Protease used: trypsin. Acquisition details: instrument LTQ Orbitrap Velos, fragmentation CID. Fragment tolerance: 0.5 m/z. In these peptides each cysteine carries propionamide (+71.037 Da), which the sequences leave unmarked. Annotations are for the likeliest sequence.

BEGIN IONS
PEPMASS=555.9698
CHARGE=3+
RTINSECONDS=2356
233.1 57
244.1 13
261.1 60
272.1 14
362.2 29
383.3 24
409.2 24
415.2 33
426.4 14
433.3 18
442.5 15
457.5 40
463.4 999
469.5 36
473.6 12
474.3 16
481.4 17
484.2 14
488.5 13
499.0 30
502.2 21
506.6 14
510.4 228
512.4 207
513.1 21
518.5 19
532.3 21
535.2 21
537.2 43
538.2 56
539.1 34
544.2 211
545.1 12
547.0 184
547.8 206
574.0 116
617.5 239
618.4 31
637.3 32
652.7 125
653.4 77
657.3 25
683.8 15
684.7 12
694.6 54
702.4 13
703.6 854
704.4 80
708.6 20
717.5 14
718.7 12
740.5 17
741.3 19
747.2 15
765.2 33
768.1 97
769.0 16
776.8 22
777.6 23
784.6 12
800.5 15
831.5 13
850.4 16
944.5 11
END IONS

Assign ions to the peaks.
233.1 a2 | 261.1 b2 | 362.2 b3 | 409.2 y3 | 415.2 b4-H2O | 463.4 y13-H2O(3+) | 502.2 b5-H2O | 512.4 y14-H2O(3+) | 537.2 y4 | 574.0 y10(2+) | 617.5 y11(2+) | 652.7 y12(2+) | 703.6 y13(2+) | 765.2 y6 | 768.1 y14-H2O(2+) | 776.8 y14(2+)

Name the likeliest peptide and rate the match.
IFTASGKPVLDQYAR (99%)

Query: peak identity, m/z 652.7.
For m/z 652.7, the assignment is y12(2+): the last 12 residues (ASGKPVLDQYAR), charge 2+.

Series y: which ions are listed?
y3, y4, y6, y10, y11, y12, y13 and y14.

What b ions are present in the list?
b2 and b3.